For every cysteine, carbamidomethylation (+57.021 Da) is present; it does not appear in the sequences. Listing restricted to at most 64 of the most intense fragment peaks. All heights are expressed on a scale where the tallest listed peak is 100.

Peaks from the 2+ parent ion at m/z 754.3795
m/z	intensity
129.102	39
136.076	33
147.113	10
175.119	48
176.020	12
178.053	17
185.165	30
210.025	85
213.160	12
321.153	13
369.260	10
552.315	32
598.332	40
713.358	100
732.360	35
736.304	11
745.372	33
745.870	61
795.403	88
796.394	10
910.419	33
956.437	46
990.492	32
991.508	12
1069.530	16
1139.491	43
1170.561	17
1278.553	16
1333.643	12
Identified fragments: y1 175.119; y4 552.315; y6 795.403; y7 910.419; y9 1139.491; b2 213.160; b3 369.260; b5 598.332; b6 713.358; b8 956.437; b9 1069.530; b10 1170.561; b11 1333.643; y2-NH3 321.153; y10-NH3 1278.553; a2 185.165; p-H2O²⁺ 745.372; p-NH3²⁺ 745.870; imm(Y) 136.076
Call: IVRNDDNELTYR
Estimated probability: 0.99
Mods: none; Monoisotopic mass: 1506.7427 Da; Cleavages seen: 8 of 11; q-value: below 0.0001

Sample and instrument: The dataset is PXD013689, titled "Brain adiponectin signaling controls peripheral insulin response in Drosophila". Organism of origin: Drosophila melanogaster. Experimental condition: material: whole larvae lysate; extract: anti-Myc immunoprecipitation. Enzymatic digestion was performed using trypsin. MS instrument: Q Exactive.